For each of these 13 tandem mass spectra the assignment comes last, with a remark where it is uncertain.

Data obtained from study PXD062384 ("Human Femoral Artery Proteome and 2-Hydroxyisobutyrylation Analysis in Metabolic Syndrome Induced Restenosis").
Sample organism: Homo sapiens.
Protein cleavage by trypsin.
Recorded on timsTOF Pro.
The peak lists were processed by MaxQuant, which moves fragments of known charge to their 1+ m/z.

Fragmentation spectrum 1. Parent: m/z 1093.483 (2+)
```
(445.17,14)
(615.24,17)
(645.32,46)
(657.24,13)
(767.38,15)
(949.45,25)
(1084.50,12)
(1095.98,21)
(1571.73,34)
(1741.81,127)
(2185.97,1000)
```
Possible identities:
1. GSDGQP(ox)GP(ox)P(ox)GPP(ox)GTAGFP(ox)GSP(ox)GAK: 0.20
2. GSDGQP(ox)GPP(ox)GP(ox)P(ox)GTAGFP(ox)GSP(ox)GAK: 0.20
The fragments leave the site open.
Interpreted peaks, assuming the first: p (2185.97), y19 (1741.81), y7 (645.32), y17 (1571.73), b7 (615.24), b5 (445.17)

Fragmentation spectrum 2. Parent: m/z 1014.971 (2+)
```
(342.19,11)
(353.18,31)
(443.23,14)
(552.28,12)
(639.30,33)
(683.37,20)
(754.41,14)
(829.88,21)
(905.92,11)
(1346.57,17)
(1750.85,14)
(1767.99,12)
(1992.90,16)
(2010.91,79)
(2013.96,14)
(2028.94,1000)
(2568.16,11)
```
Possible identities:
1. ELQAQIAELQEDFESEK and a sodium ion in place of a proton (+21.982 Da), position not fixed by the fragments: 0.40
Interpreted peaks: p (2028.94), y5 (639.30), b3-H2O (353.18), y14 2+ (829.88), b6 (683.37), y11 (1346.57), b7 (754.41), b5-H2O (552.28)

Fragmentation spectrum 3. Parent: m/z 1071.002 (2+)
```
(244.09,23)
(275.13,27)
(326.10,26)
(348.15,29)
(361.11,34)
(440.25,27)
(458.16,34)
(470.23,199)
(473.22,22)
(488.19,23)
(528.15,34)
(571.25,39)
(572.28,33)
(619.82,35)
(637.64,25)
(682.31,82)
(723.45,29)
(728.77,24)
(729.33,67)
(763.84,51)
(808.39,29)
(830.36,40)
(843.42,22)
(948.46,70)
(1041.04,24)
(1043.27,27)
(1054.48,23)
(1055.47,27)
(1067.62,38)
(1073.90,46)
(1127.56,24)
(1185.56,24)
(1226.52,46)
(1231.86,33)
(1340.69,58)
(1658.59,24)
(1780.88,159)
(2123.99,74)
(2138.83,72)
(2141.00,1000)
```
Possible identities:
1. NMDPLN(deam)DNVATLLHQSSDR: 0.75
Interpreted peaks: p (2141.00), y16 (1780.88), y17 2+ (948.46), y6 (729.33), y12 (1340.69), b5 (571.25), b3 (361.11), b4 (458.16)

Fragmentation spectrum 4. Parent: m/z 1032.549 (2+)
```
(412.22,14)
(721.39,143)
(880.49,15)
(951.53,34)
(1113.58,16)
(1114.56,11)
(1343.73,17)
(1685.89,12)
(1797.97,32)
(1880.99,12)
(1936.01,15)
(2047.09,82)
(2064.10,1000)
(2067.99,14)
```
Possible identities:
1. KPADLQNLAPGTHPPFITF: 0.90
PTMs: none
Cleavages seen: 6 of 18
From protein: Chloride intracellular channel protein 4 (CLIC4, Q9Y696)
Organism: Homo sapiens
Interpreted peaks: p (2064.10), y6 (721.39), b9 (951.53), b17 (1797.97), b13 (1343.73), y10 (1113.58), y18 (1936.01), b8 (880.49), b4 (412.22), b18-H2O (1880.99)

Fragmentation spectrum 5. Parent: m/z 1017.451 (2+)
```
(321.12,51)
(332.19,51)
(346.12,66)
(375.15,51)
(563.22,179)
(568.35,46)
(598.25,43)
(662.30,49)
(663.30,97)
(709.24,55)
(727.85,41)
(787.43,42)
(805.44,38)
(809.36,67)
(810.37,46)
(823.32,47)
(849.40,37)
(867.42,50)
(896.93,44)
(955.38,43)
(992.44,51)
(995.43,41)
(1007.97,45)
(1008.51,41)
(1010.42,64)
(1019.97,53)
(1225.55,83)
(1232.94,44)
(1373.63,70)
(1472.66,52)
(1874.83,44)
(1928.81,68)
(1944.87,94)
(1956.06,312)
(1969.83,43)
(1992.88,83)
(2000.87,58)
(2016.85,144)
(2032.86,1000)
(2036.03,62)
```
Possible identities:
1. FSTFDRDQDLFVQNC(cam)AA: 0.80
Interpreted peaks: y5 (563.22), b16 (1944.87), b10 (1225.55), y7 (809.36), y3 (321.12), y6 (662.30), b5 (598.25)

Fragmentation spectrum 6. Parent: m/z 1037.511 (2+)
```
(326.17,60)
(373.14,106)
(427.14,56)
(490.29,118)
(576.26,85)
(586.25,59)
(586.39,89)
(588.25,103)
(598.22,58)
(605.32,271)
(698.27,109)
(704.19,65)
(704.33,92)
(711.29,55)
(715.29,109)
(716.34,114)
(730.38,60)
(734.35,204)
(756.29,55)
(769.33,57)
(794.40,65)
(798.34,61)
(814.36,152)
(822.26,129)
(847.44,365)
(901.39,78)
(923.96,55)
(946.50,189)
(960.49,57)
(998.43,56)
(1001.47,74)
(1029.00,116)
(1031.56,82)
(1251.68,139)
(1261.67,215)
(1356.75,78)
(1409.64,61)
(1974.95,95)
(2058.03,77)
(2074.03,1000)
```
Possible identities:
1. VEN(deam)QENVSNLVIEDTELK: 0.45
2. VENQEN(deam)VSNLVIEDTELK: 0.35
3. VENQ(deam)ENVSNLVIEDTELK: 0.15
The fragments leave the site open.
From protein: Adenylyl cyclase-associated protein 1 (CAP1, Q01518)
Organism: Homo sapiens
Interpreted peaks, assuming the first: y7 (847.44), y5 (605.32), y6 (734.35), y8 (946.50), b7 (814.36), y4 (490.29), p-NH3 2+ (1029.00), y6-H2O (716.34), b6-NH3 (698.27), b6 (715.29), internal-EN(deam)Q (373.14), y17 (1974.95), b8 (901.39)

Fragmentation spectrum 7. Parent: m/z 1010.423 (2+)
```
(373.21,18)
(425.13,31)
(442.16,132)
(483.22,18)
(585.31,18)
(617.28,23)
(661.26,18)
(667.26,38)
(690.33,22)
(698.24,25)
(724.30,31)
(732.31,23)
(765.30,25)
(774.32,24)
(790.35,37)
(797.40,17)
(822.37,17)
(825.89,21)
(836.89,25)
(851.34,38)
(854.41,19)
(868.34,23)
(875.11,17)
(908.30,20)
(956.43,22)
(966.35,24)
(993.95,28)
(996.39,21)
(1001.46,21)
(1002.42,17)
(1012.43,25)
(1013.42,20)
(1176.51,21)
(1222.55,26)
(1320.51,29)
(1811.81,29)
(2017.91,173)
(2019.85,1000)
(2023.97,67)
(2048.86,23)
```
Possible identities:
1. PDNDPQGPWC(cam)YTTDPEK: 0.90
PTMs: carbamidomethylation on C10
Cleavages seen: 6 of 16
From protein: Plasminogen (PLG, P00747)
Organism: Homo sapiens
Interpreted peaks: b4 (442.16), b6 (667.26), b4-NH3 (425.13), b7 (724.30), y12-H2O 2+ (732.31), y6 (690.33), y8-NH3 (996.39), y8 (1013.42), y3 (373.21)

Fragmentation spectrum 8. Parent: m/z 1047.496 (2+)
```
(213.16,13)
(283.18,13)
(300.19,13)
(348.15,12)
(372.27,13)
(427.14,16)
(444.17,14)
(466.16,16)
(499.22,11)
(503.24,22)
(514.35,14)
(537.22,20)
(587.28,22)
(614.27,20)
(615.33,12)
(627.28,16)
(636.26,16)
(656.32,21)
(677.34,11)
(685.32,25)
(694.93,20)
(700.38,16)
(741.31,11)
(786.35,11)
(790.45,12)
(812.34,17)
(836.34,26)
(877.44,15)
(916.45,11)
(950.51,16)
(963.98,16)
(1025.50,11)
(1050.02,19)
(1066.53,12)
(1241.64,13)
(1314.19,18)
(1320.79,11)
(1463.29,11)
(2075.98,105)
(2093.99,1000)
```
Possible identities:
1. EDAQVAAEILEIADTPSGDK plus a sodium ion in place of a proton (+21.982 Da), site not determined: 0.40
Interpreted peaks: p (2093.99), b7 (685.32), y5 (503.24), b6 (614.27), y8 (812.34), b4 (444.17), y7 (741.31), y18-H2O 2+ (916.45)

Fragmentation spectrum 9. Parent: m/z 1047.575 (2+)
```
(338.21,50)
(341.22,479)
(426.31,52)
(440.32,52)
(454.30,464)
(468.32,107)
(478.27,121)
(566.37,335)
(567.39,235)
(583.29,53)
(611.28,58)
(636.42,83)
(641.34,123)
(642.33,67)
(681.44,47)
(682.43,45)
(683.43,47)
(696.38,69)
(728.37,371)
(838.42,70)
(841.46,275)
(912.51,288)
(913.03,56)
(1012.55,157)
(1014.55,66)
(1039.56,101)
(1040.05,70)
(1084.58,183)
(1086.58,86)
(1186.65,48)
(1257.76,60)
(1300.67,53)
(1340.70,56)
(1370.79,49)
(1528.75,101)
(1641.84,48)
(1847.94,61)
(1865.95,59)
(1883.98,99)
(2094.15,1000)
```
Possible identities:
1. CPAPELLGGPSVFLFPPKPK: 0.60
Interpreted peaks: p (2094.15), y5 (566.37), b9 (838.42), b6 (611.28), a6 (583.29), y13 (1370.79)

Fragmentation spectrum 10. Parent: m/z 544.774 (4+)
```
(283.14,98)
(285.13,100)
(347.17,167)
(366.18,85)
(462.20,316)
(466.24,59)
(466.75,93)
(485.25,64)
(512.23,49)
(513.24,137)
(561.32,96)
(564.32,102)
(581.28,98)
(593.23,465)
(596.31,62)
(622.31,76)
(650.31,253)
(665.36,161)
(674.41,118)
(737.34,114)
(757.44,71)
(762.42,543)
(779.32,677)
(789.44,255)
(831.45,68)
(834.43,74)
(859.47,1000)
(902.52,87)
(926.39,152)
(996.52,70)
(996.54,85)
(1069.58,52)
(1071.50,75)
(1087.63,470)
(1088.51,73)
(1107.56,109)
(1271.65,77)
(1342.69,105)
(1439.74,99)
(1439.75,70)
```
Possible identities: none found

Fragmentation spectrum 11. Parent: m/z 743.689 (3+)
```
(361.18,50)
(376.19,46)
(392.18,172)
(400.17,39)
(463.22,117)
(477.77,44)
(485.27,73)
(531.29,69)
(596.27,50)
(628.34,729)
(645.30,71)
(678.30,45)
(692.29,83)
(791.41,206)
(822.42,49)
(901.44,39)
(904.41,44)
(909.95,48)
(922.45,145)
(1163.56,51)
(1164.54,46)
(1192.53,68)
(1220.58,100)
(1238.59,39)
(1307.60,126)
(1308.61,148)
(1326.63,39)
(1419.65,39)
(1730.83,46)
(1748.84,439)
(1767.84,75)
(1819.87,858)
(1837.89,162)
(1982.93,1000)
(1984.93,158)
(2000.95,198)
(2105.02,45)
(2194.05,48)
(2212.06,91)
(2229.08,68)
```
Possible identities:
1. DLYANNVLSGGTTMYPGIADR isolated at M+1: 0.35
2. DLYANTVLSGGS(fo)TMYPGIADR: 0.25
3. DLYANTVLS(fo)GGSTMYPGIADR: 0.25
4. DLYANTVLSGGST(fo)MYPGIADR: 0.05
Interpreted peaks, assuming the first: y19-NH3 (1982.93), y18-NH3 (1819.87), y6 (628.34), y17-NH3 (1748.84), y7 (791.41), b3 (392.18), y13-H2O isotope (1308.61), y8 (922.45), y13-H2O (1307.60), b4 (463.22), y12-H2O (1220.58), y5 (531.29), y11-H2O (1163.56), y3 (361.18), y18-H2O 2+ (909.95), y11-NH3 (1164.54), y12 (1238.59), b14-H2O (1419.65)

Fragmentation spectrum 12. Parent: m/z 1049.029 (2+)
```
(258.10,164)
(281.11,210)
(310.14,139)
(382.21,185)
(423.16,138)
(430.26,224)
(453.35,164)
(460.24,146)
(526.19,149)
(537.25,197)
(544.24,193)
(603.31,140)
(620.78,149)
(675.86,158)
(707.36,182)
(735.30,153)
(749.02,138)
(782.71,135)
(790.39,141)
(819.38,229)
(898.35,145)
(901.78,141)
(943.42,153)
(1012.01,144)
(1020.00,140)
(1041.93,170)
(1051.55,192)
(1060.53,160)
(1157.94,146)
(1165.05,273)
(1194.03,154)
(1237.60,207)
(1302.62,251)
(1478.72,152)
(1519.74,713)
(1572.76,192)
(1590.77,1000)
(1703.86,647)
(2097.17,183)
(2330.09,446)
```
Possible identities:
1. IDQLEGDHQLIQEALIFD: 0.45
Interpreted peaks: b14 (1590.77), b13 (1519.74), b15 (1703.86), y2 (281.11), b14-H2O (1572.76), y6 (707.36)

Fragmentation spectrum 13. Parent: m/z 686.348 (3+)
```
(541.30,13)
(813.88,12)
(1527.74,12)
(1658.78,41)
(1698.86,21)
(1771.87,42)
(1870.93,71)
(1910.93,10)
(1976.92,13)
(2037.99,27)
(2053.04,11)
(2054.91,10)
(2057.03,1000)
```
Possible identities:
1. SVVLMSHLGRPDGVPMPDK and a sodium ion in place of a proton (+21.982 Da), position not fixed by the fragments: 0.40
Interpreted peaks: p (2057.03), y17 (1870.93), y16 (1771.87), y15 (1658.78), y14 (1527.74), b18 (1910.93)